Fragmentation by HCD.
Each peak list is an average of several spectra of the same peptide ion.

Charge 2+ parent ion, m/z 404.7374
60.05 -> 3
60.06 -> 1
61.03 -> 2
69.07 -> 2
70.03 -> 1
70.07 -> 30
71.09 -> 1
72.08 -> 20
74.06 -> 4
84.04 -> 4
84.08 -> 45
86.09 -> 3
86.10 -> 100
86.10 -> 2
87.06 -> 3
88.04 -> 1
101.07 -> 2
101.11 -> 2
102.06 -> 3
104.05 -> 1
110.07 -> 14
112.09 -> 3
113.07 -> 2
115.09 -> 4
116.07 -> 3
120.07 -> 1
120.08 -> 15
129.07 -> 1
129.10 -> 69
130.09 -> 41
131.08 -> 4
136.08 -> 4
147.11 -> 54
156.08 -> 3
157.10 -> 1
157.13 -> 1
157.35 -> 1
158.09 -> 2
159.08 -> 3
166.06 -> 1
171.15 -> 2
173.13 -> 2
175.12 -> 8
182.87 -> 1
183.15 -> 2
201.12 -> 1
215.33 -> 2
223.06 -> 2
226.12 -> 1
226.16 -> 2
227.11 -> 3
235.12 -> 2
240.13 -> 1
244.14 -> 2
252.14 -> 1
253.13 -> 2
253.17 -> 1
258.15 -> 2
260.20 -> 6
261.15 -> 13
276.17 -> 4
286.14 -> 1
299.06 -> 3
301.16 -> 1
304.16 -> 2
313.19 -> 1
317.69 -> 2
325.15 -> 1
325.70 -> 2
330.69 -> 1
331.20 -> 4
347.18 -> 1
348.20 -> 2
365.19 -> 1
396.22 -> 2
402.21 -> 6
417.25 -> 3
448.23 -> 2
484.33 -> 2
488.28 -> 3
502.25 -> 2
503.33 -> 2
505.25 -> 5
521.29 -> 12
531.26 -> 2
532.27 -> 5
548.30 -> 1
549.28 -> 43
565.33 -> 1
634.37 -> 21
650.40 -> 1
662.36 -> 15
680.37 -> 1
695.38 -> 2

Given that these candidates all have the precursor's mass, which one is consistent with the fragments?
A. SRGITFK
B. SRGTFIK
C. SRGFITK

B: SRGTFIK.

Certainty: secure
Fragment ions: 147.11 is y1; 260.20 is y2; 565.33 is y5; 244.14 is b2; 301.16 is b3; 402.21 is b4; 549.28 is b5; 662.36 is b6; 129.10 is y1-H2O; 130.09 is y1-NH3; 227.11 is b2-NH3; 531.26 is b5-H2O; 60.05 is a1; 521.29 is a5; 634.37 is a6; 396.22 is p-NH3 2+; 131.08 is internal GT-CO; 159.08 is internal GT; 74.06 is immonium T; 84.08 is immonium K-NH3; 86.10 is immonium L/I; 101.11 is immonium K; 112.09 is immonium R-NH3; 120.08 is immonium F